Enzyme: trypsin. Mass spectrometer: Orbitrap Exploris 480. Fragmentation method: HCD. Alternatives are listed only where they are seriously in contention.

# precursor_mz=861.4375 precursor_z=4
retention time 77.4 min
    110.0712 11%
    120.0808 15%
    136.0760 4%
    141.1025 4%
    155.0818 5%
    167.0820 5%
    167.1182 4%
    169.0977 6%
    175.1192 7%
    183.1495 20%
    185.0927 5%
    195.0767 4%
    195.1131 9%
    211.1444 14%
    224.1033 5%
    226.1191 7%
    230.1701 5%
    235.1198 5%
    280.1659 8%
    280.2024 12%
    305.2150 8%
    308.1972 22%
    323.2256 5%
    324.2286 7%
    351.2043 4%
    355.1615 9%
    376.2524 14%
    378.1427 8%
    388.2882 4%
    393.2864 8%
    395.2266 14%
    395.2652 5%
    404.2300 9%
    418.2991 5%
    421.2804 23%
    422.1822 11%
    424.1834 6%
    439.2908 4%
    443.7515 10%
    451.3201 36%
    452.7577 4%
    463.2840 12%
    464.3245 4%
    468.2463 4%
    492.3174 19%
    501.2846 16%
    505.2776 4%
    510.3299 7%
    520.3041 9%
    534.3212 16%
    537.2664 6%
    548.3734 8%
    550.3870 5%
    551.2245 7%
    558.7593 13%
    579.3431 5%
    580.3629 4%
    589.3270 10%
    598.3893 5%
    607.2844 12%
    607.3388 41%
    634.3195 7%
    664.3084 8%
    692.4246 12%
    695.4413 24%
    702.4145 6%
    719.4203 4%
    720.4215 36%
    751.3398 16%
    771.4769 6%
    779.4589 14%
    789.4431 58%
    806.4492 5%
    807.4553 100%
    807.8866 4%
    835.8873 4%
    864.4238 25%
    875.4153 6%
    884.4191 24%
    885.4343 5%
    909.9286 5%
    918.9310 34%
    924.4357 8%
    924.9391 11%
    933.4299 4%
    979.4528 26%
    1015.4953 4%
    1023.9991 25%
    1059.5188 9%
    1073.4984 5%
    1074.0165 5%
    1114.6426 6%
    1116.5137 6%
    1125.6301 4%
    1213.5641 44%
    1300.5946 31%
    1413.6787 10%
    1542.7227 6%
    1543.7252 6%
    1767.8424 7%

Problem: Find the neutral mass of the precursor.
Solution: 3441.721 Da, from (m/z − 1.00728) × 4.

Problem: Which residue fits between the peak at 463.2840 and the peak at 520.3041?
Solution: For a gap of 57.0201, the match is glycine (G), with residue mass 57.0215.

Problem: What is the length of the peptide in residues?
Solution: 30 amino acid residues.

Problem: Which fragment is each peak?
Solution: {"110.0712": "imm(H)", "141.1025": "internal-AP-CO", "155.0818": "internal-PG", "167.0820": "internal-SP-H2O", "167.1182": "internal-PP-CO", "169.0977": "internal-AP", "175.1192": "y1", "183.1495": "internal-PI-CO", "185.0927": "internal-SP", "195.1131": "internal-PP", "211.1444": "internal-PI", "226.1191": "internal-PGA", "235.1198": "internal-PH", "305.2150": "whole tag", "308.1972": "internal-PPI", "324.2286": "internal-PIL", "355.1615": "internal-PGAE", "376.2524": "b1", "378.1427": "internal-PLS(+79.97)", "395.2266": "internal-LSPP", "395.2652": "internal-PILA", "421.2804": "internal-PPIL", "422.1822": "y3", "463.2840": "b2", "468.2463": "internal-PGAEI", "492.3174": "internal-PPILA", "520.3041": "b3", "551.2245": "y4", "558.7593": "y9^2", "579.3431": "a4", "589.3270": "b4-H2O", "607.2844": "y10^2", "607.3388": "b4", "664.3084": "y5", "692.4246": "a5", "702.4145": "b5-H2O", "720.4215": "b5", "751.3398": "y6", "779.4589": "a6", "789.4431": "b6-H2O", "807.4553": "b6", "835.8873": "y15^2", "864.4238": "y7", "875.4153": "y16-H2O^2", "884.4191": "y16^2", "918.9310": "y17-H3PO4^2", "979.4528": "y8", "1023.9991": "y19-H3PO4^2", "1059.5188": "y20-H3PO4^2", "1114.6426": "b9", "1116.5137": "y9", "1213.5641": "y10", "1300.5946": "y11", "1413.6787": "y12", "1542.7227": "y13", "1543.7252": "y13 13C", "1767.8424": "y16"}

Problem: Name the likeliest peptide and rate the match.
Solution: (+304.21)-ASGSLSPPILAPLS(+79.97)PGAEISPHDLSLESC(+57.02)R
Estimated probability: 0.99